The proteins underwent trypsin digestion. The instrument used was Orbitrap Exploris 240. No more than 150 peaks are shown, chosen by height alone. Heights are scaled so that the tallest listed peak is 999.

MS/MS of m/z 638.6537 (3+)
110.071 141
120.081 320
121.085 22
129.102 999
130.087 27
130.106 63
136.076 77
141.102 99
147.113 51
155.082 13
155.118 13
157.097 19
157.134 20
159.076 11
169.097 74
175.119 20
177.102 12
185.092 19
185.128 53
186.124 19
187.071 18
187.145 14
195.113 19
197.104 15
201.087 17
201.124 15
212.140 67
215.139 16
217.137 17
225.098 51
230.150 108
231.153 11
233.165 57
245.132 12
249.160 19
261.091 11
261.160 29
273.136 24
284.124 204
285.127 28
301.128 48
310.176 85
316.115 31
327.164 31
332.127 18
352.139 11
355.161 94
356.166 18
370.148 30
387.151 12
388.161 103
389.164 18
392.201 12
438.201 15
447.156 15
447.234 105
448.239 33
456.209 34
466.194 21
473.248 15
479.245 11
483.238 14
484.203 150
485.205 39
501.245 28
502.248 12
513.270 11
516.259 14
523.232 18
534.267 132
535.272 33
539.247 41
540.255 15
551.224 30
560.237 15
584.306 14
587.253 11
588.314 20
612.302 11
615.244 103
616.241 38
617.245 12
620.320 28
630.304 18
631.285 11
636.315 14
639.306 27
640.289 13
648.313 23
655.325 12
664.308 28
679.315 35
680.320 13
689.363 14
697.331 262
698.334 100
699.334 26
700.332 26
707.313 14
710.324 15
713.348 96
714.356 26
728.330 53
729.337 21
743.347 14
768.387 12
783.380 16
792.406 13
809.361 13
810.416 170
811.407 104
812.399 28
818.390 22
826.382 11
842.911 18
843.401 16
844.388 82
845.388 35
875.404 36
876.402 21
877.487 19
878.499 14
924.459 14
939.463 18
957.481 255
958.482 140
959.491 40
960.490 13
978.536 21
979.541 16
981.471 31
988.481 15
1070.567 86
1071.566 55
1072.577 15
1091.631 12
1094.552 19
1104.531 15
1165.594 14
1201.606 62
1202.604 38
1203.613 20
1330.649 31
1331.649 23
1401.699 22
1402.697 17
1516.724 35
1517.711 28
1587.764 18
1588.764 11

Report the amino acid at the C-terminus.
K (lysine).

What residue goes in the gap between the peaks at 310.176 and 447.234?
The distance between the peaks is 137.058, which fits the residue mass of histidine (H), 137.059.

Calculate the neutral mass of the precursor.
M = (m/z − 1.00728) × 3 = 1912.939 Da.

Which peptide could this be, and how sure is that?
TKPADAEMLFIYSHYK
ID confidence: firm
Alternatives: none

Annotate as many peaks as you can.
| m/z | ion |
|---|---|
| 147.113 | y(1) |
| 310.176 | y(2) |
| 447.234 | y(3) |
| 534.267 | y(4) |
| 697.331 | y(5) |
| 810.416 | y(6) |
| 1070.567 | y(8) |
| 1201.606 | y(9) |
| 1330.649 | y(10) |
| 1401.699 | y(11) |
| 1516.724 | y(12) |
| 1587.764 | y(13) |
| 842.911 | y(14)++ |
| 230.150 | b(2) |
| 513.270 | b(5) |
| 584.306 | b(6) |
| 713.348 | b(7) |
| 844.388 | b(8) |
| 957.481 | b(9) |
| 479.245 | b(9)++ |
| 1104.531 | b(10) |
| 129.102 | y(1)-H2O |
| 130.087 | y(1)-NH3 |
| 516.259 | y(4)-H2O |
| 679.315 | y(5)-H2O |
| 792.406 | y(6)-H2O |
| 212.140 | b(2)-H2O |
| 826.382 | b(8)-H2O |
| 939.463 | b(9)-H2O |
| 141.102 | PA-CO internal |
| 159.076 | AD-CO internal |
| 169.097 | PA internal |
| 187.071 | AD internal |
| 197.104 | SH-CO internal |
| 201.087 | AE internal |
| 217.137 | ML-CO internal |
| 225.098 | SH internal |
| 233.165 | LF-CO internal |
| 245.132 | ML internal |
| 261.091 | EM internal |
| 261.160 | LF internal |
| 273.136 | HY-CO internal |
| 284.124 | PAD internal |
| 301.128 | HY internal |
| 316.115 | DAE internal |
| 332.127 | AEM internal |
| 355.161 | PADA internal |
| 387.151 | ADAE internal |
| 388.161 | YSH internal |
| 392.201 | MLF internal |
| 447.156 | DAEM internal |
| 484.203 | PADAE internal |
| 501.245 | IYSH internal |
| 551.224 | YSHY internal |
| 615.244 | PADAEM internal |
| 110.071 | imm H |
| 120.081 | imm F |
| 136.076 | imm Y |
| 121.085 | imm F iso1 |
| 130.106 | y(1)-H2O iso1 |
| 231.153 | b(2) iso1 |
| 285.127 | PAD internal iso1 |
| 356.166 | PADA internal iso1 |
| 389.164 | YSH internal iso1 |
| 448.239 | y(3) iso1 |
| 485.205 | PADAE internal iso1 |
| 502.248 | IYSH internal iso1 |
| 535.272 | y(4) iso1 |
| 616.241 | PADAEM internal iso1 |
| 617.245 | PADAEM internal iso2 |
| 680.320 | y(5)-H2O iso1 |
| 698.334 | y(5) iso1 |
| 699.334 | y(5) iso2 |
| 714.356 | b(7) iso1 |
| 845.388 | b(8) iso1 |
| 958.482 | b(9) iso1 |
| 959.491 | b(9) iso2 |
| 960.490 | b(9) iso3 |
| 1071.566 | y(8) iso1 |
| 1072.577 | y(8) iso2 |
| 1202.604 | y(9) iso1 |
| 1203.613 | y(9) iso2 |
| 1331.649 | y(10) iso1 |
| 1402.697 | y(11) iso1 |
| 1588.764 | y(13) iso1 |

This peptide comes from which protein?
Acyl-CoA-binding protein (DBI, Q8WN94), residues 18 to 33.

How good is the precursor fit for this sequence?
The m/z should be 638.6537 in theory, so the error is 0.0 ppm.

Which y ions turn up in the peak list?
y1, y2, y3, y4, y5, y6, y8, y9, y10, y11, y12, y13 and y14.